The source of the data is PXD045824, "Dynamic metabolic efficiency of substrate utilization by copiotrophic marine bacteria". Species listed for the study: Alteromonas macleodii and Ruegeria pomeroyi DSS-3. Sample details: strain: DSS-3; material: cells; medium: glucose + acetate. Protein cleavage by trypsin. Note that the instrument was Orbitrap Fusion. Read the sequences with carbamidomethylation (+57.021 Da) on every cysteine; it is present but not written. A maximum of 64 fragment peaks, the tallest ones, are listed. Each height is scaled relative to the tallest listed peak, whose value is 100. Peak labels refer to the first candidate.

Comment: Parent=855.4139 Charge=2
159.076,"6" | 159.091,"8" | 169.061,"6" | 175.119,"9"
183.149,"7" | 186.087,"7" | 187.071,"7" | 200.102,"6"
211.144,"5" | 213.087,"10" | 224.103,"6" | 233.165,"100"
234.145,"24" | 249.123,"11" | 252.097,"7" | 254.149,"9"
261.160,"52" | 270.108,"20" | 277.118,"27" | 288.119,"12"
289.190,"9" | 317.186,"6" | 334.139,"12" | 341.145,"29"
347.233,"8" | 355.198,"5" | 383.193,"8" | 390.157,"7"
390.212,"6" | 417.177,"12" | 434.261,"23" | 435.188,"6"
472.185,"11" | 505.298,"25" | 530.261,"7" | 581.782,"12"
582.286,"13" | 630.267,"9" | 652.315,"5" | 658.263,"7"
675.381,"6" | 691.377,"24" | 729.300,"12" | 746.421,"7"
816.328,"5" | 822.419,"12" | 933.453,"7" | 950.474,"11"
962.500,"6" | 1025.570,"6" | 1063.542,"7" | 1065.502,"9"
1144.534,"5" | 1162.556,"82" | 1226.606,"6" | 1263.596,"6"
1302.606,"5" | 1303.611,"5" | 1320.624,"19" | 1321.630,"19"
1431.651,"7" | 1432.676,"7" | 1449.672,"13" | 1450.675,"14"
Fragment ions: 234.145 y2; 347.233 y3; 434.261 y4; 505.298 y5; 691.377 y6; 822.419 y7; 950.474 y8; 1065.502 y9; 1162.556 y10; 581.782 y10++; 1263.596 y11; 1320.624 y12; 1449.672 y13; 261.160 b2; 933.453 y8-NH3; 1302.606 y12-H2O; 1431.651 y13-H2O; 530.261 b5-H2O; 233.165 a2; 159.076 internal-GT; 169.061 internal-EG-H2O; 187.071 internal-EG; 213.087 internal-PD; 249.123 internal-FE-CO; 270.108 internal-EGT-H2O; 277.118 internal-FE; 288.119 internal-EGT; 334.139 internal-FEG; 341.145 internal-PDQ; 435.188 internal-FEGT; 472.185 internal-PDQM; 658.263 internal-PDQMW; 729.300 internal-PDQMWA; 159.091 W immonium; 582.286 y10++ 13C; 1303.611 y12-H2O 13C; 1321.630 y12 13C; 1450.675 y13 13C
Possible peptides:
1. LFEGTPDQMWASLSK, probability 99%
Calculated monoisotopic mass: 1708.8131 Da; Precursor error: +0.1 ppm; Share of listed intensity explained: 79%; From protein: Hydroxyacylglutathione hydrolase (gloB, Q5LNN5); Organism: Ruegeria pomeroyi; Measured neutral mass: 1708.813 Da; Order not shown by the fragments: L1-F2, S14-K15